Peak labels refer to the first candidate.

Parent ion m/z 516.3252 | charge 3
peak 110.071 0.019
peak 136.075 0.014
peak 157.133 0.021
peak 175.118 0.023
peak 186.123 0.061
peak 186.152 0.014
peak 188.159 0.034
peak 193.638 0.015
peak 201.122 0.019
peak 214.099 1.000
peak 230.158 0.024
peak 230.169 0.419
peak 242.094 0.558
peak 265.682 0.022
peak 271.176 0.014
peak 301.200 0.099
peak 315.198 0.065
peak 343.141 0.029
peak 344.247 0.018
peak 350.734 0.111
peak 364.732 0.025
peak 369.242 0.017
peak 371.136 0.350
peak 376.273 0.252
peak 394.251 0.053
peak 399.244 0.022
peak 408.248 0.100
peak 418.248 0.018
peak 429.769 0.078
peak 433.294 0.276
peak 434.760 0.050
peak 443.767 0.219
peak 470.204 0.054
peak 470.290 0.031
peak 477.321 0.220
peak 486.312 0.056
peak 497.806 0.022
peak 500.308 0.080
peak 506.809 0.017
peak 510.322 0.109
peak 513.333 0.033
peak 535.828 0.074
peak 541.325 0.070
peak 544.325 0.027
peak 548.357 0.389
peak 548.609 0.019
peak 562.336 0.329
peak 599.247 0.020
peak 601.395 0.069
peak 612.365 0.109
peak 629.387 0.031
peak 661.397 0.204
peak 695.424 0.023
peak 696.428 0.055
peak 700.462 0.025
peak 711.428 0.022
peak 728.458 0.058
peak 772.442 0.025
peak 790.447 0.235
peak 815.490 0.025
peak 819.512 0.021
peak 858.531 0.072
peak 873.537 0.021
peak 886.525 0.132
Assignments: y1 376.273, y2 477.321, y3 548.357, y6 819.512, b1^2 193.638, b4 629.387, b4^2 315.198, b5 728.458, b5^2 364.732, b6 815.490, b6^2 408.248, b7 886.525, b7^2 443.767, b8^2 500.308, b9^2 535.828, y2-H2O^2 230.158, b2-NH3 470.290, b3-NH3 541.325, b4-NH3 612.365, b5-NH3 711.428, b6-H2O^2 399.244, b7-H2O^2 434.760, a4 601.395, a5 700.462, a7 858.531, prec-H2O^3 510.322, cleaved tag 230.169
Shortlist:
1. [+229.1629]-RTAAVSAIATK[+229.1629] [0.99]
Mods: a TMT 6/10/11-plex tag on the N-terminus and a TMT 6/10/11-plex tag on K11
Formula: C62[13C]8H125N17[15N]2O19
Precursor mass error: -4.6 ppm
Explained intensity: 41%
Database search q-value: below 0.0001
Observed mass: 1545.954 Da

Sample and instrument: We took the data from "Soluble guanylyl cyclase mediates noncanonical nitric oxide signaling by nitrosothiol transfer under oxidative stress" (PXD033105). The study covers Mus musculus and Rattus norvegicus. Protease: trypsin. Measurements were performed with Q Exactive HF as the instrument.